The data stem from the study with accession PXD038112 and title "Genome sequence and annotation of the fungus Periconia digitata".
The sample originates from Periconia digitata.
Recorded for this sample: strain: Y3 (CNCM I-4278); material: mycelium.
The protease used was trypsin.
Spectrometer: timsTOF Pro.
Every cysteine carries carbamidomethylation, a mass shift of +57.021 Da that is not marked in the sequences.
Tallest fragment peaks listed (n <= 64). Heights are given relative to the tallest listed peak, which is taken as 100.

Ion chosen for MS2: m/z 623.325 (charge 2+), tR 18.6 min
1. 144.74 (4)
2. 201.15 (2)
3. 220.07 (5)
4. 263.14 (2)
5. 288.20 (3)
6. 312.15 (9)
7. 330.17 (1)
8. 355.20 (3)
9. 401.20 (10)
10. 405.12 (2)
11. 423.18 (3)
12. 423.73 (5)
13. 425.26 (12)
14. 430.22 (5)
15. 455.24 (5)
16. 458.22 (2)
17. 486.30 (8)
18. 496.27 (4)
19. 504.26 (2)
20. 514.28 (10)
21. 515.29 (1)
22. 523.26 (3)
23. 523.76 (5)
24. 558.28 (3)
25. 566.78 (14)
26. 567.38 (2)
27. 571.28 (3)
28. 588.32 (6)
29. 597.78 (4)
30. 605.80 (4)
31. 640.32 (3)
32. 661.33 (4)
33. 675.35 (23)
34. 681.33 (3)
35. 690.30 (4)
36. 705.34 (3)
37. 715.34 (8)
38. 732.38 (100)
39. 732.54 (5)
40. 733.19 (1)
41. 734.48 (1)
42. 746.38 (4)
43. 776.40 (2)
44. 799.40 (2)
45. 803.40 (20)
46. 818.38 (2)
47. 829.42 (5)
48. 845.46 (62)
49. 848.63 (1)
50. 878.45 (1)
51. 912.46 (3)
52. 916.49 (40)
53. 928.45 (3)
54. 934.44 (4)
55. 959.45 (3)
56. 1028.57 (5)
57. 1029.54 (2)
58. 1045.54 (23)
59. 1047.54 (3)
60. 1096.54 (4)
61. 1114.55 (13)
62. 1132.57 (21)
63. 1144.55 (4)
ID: LSEAIGSYHLR
Chance of being right: 0.99
Other possibilities: none found
Bond coverage: 9 of 10
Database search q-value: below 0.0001
Taxon: Periconia digitata
Neutral mass: 1244.635 Da
Order not shown by the fragments: L10-R11
Fragment annotation: 288.20 (y2+), 401.20 (b4+), 425.26 (y3+), 496.27 (b5-H2O+), 514.28 (b5+), 523.26 (y9++), 558.28 (y10-NH3++), 566.78 (y10++), 588.32 (y4+), 640.32 (b7-H2O+), 675.35 (y5+), 715.34 (y6-NH3+), 732.38 (y6+), 803.40 (b8-H2O+), 845.46 (y7+), 916.49 (y8+), 1045.54 (y9+), 1114.55 (y10-H2O+), 1132.57 (y10+)